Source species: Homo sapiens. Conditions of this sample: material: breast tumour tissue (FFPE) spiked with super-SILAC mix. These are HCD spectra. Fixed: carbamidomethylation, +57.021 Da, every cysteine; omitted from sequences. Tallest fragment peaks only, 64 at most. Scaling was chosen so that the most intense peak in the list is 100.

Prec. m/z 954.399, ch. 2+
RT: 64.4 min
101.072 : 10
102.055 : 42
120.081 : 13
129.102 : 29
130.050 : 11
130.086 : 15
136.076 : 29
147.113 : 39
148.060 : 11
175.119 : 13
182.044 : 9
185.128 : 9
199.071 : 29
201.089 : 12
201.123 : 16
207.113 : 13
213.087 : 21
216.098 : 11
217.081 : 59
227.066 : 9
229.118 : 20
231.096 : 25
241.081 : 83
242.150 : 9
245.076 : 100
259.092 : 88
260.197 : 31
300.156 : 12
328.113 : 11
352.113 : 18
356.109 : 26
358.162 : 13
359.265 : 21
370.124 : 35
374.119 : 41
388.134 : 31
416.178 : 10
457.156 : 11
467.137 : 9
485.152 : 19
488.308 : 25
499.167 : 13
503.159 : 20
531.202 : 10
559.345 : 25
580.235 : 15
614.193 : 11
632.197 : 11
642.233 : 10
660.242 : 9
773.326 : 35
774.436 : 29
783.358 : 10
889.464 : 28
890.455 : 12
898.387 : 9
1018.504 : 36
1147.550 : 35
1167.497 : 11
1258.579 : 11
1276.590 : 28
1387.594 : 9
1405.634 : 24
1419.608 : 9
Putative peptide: DEEEEEEEDSQAEVLK
Match confidence: high, 99%
Theoretical neutral mass: 1906.7804 Da; Explained intensity: 73%; Cleavages seen: 13 of 15; Species: Homo sapiens; Measured neutral mass: 1906.783 Da
Ions assigned:
Imm-Q: 101.072
Imm-E: 102.055
y1-H2O: 129.102
y1-NH3: 130.086
y1: 147.113
internal-AE: 201.089
internal-EV-CO: 201.123
internal-SQ: 216.098
a2: 217.081
b2-H2O: 227.066
internal-EV: 229.118
internal-EE-CO: 231.096
internal-EE-H2O: 241.081
b2: 245.076
internal-EE: 259.092
y2: 260.197
internal-AEV: 300.156
b3-H2O: 356.109
y3: 359.265
internal-EEE-H2O: 370.124
b3: 374.119
internal-EEE: 388.134
internal-SQAE: 416.178
b4-H2O: 485.152
y4: 488.308
b4: 503.159
y5: 559.345
b5-H2O: 614.193
y7: 774.436
y8: 889.464
y9: 1018.504
y10: 1147.550
y11-H2O: 1258.579
y11: 1276.590
y12: 1405.634